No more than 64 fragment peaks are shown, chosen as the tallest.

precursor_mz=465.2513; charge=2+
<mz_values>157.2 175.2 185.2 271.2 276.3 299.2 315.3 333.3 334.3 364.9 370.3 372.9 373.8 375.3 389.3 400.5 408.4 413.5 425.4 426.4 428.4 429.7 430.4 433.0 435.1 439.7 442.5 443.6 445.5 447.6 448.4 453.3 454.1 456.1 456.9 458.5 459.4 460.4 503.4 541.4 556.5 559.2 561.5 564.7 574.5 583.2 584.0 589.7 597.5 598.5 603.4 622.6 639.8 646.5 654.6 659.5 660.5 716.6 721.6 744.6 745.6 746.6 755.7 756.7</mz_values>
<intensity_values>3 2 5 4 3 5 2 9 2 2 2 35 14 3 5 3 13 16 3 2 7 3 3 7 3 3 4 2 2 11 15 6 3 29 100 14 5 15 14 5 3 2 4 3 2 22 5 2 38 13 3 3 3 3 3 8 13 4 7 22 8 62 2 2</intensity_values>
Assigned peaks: 175.2: y1 +R; 276.3: y2 +T; 389.3: y3 +L; 460.4: y4 +A; 597.5: y5 +H; 744.6: y6 +F; 372.9: y6++; 408.4: y7++ +A; 333.3: b3 +NAF; 541.4: b5 +HA; 157.2: y1-H2O; 315.3: b3-H2O; 453.3: b4-NH3; 598.5: y5 13C; 745.6: y6 13C
Sequences that fit:
#1 NAFHALTR (secure)
PTMs: none | Bond coverage: 7 of 7 | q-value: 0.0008 | Order not shown by the fragments: none

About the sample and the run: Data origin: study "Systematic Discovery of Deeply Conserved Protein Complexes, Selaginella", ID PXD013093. The sample under study is from Selaginella moellendorffii. Conditions of this sample: run type: fraction series; material: green tissue; extract: native protein extract, size exclusion chromatography; fraction: SEC fraction 04. The proteins underwent trypsin digestion. Acquired on Orbitrap Fusion Lumos. The fragment scans are low resolution (about ±0.5 m/z).